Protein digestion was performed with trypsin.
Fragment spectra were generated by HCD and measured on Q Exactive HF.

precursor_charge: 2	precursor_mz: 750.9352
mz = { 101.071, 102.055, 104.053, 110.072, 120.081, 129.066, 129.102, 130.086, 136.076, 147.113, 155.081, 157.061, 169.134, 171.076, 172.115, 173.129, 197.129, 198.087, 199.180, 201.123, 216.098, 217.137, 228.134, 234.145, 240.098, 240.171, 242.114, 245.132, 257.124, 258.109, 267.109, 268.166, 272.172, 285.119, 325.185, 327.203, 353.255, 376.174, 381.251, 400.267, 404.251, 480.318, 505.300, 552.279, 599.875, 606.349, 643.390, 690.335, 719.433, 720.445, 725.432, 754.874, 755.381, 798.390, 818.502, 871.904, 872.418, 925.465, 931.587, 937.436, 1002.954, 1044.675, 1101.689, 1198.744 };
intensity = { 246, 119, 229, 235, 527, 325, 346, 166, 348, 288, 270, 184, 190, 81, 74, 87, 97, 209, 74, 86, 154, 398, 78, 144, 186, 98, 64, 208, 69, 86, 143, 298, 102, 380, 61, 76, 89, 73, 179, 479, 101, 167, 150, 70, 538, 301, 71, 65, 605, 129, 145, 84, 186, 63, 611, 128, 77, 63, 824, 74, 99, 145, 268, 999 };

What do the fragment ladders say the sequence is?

Taking the precursor at m/z 750.9352 with its charge of 2+, we get a neutral mass of 1499.856 Da.

y series, C-terminal residue first, counted from water plus a proton (19.018):
y1 147.113: +128.095 = K
y2 234.145: +87.032 = S
y4 404.251: +170.106 = possibly A + V, or G + L/I
y5 505.300: +101.049 = T
y6 606.349: +101.049 = T
y7 719.433: +113.084 = L/I
y8 818.502: +99.069 = V
y9 931.587: +113.085 = L/I
y10 1044.675: +113.088 = L/I
y11 1101.689: +57.014 = G
y12 1198.744: +97.055 = P
From the end of the y ladder to the whole peptide (MH+): 302.12 = residues left unassigned

b ladder, read from the N-terminal end, beginning with a proton (1.007):
b? 129.066: +128.059 = possibly Q, or A + G
b? 216.098: +87.032 = S

Joining the ladders at b 216.098 and y 1198.744: 87.03 = S

These steps get as far as [128.059 Da]SSPGLLVLTT[170.106 Da]SK, leaving the gaps open. I and L are not distinguished.

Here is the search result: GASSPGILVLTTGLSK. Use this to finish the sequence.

GA accounts for the 128.059 gap (calc. 128.059).
GL accounts for the 170.106 gap (calc. 170.106).
Whole peptide: calculated 1499.856 Da, measured 1499.856.

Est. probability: 0.99
Interpreted peaks: y1 147.113; y2 234.145; y4 404.251; y5 505.300; y6 606.349; y7 719.433; y8 818.502; y9 931.587; y10 1044.675; y11 1101.689; y12 1198.744; y12 2+ 599.875; y13 2+ 643.390; b2 129.066; b3 216.098; y1-H2O 129.102; y1-NH3 130.086; b3-H2O 198.087; b4-H2O 285.119; b7-H2O 552.279; a2 101.071; int. PG 155.081; int. LS-CO 173.129; int. LS 201.123; int. SPG 242.114; int. PGI 268.166; int. PGIL 381.251; int. PGILV 480.318